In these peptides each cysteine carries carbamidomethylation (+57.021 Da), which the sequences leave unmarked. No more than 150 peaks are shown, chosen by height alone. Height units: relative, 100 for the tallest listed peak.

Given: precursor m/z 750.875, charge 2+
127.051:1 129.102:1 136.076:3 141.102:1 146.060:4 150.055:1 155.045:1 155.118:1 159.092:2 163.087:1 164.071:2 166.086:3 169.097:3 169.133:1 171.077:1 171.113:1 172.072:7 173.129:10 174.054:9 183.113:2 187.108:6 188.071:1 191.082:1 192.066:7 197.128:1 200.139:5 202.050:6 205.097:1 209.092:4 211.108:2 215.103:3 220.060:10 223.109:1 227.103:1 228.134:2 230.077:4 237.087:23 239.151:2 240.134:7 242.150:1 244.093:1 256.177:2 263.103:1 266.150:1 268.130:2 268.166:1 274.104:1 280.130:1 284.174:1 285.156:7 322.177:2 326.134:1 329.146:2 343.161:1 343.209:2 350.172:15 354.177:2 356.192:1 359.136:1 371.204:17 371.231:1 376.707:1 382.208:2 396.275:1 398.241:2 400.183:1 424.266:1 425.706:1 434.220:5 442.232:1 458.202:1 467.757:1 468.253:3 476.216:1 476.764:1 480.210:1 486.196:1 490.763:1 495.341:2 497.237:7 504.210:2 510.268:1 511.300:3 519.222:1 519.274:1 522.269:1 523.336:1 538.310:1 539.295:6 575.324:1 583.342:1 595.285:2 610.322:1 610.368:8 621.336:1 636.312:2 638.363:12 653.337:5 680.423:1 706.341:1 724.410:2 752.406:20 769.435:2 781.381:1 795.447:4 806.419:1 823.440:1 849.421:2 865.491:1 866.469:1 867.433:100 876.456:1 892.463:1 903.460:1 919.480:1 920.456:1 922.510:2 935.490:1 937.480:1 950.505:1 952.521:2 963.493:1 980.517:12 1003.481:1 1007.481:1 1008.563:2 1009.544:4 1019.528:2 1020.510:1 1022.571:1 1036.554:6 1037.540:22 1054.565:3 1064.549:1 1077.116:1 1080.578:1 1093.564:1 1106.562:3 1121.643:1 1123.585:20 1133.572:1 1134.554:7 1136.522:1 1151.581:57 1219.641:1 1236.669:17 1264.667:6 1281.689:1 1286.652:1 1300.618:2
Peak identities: y1 (237.087); y2 (350.172); y11 (1286.652); b2 (215.103); b3 (371.204); b4 (468.253); b5 (539.295); b6 (638.363); b7^2 (376.707); b8 (867.433); b8^2 (434.220); b9 (980.517); b9^2 (490.763); b10 (1037.540); b10^2 (519.274); b11 (1151.581); b12 (1264.667); y4-17 (504.210); b3-17 (354.177); b5-17 (522.269); b6-17 (621.336); b8-18 (849.421); b8-17^2 (425.706); b9-17 (963.493); b10-18 (1019.528); b10-17 (1020.510); b10-18^2 (510.268); b11-18 (1133.572); b11-17 (1134.554); a2 (187.108); a3 (343.209); a5 (511.300); a6 (610.368); a9 (952.521); a10 (1009.544); a11 (1123.585); a12 (1236.669); internal-PA-28 (141.102); internal-PA (169.097); internal-AV (171.113); internal-GN (172.072); internal-NI-28 (200.139); internal-NI (228.134); internal-ND (230.077); internal-VR (256.177); internal-PAV (268.166); internal-AVN (285.156); internal-VND (329.146); internal-NDI (343.161); internal-PAVN (382.208); internal-IGNI (398.241); internal-AVND (400.183); internal-VRPA (424.266); internal-VNDI (442.232); internal-PAVND (497.237); internal-PAVNDI (610.322); imm(W) (159.092)
Putative IDs:
- DVRPAVNDIGNIW(+31.99), probability 0.90
Formula: C65H101N19O22
Matched intensity: 69%
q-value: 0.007
Protein: Probable holocytochrome-c-type synthase (cchl-1, P53703)
Location: 235-247
Neutral mass: 1499.735 Da
Order not fixed by the main ion series: D1-V2

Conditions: Material from Caenorhabditis elegans was analysed. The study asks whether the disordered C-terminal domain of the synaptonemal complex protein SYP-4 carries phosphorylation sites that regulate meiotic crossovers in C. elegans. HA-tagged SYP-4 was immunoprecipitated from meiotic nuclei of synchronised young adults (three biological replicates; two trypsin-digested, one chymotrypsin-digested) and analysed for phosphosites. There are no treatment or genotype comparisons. Conditions of this sample: strain: syp-4::ha(ie29); gfp::cosa-1(meIs8); genotype: HA-tagged SYP-4, GFP-tagged COSA-1; material: meiotic nuclei from germline; time: young adult (48 hours after L1); medium: peptone-enriched nematode growth medium with E. coli OP50; treatment: bait: anti-HA antibody (SYP-4::HA); extract: anti-HA immunoprecipitation, in-gel digestion. Digest: chymotrypsin.